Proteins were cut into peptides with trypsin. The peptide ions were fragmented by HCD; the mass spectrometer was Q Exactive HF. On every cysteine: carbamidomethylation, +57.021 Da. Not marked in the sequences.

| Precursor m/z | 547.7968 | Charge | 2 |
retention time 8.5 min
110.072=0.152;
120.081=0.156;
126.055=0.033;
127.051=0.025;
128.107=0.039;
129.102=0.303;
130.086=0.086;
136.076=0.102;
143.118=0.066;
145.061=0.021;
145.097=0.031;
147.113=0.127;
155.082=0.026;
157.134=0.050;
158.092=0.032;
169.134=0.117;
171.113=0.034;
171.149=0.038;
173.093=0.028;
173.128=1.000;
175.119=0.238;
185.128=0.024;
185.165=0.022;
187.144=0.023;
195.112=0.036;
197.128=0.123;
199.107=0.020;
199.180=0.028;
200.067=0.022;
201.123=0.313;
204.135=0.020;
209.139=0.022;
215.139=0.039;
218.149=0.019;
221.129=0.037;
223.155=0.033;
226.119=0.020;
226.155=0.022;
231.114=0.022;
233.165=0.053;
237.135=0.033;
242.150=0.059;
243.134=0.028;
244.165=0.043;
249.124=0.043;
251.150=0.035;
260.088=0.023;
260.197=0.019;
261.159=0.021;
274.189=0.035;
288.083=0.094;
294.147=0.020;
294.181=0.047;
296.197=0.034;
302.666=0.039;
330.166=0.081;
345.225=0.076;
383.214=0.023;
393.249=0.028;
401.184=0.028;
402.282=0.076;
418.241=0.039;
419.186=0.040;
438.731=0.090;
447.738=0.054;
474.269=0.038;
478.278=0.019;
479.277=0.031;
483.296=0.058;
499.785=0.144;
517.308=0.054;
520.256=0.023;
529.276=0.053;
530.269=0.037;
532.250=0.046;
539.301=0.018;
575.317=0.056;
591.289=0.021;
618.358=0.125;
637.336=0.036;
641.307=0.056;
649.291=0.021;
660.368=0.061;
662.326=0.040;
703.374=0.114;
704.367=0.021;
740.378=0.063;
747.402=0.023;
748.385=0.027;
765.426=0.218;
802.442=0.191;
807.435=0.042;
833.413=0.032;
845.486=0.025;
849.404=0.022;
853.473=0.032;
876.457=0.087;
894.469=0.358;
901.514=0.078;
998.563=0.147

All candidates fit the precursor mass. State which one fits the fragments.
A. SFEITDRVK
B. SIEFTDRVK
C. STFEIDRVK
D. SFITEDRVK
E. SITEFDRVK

B, peptide SIEFTDRVK. b and y ions that find a matching peak: 5 for A, 11 for B, 4 for C, 5 for D and 7 for E.

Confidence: confident, 99%
Fragment assignments:
120.08: immonium F
129.10: y1-H2O
130.09: y1-NH3
147.11: y1
173.13: a2
201.12: b2
215.14: IE-CO internal
221.13: FT-CO internal
231.11: FT-H2O internal
243.13: IE internal
249.12: FT internal
330.17: b3
383.21: y6(2+)
402.28: y3
438.73: y7-H2O(2+)
447.74: y7(2+)
517.31: y4
618.36: y5
765.43: y6
849.40: b7
876.46: y7-H2O
894.47: y7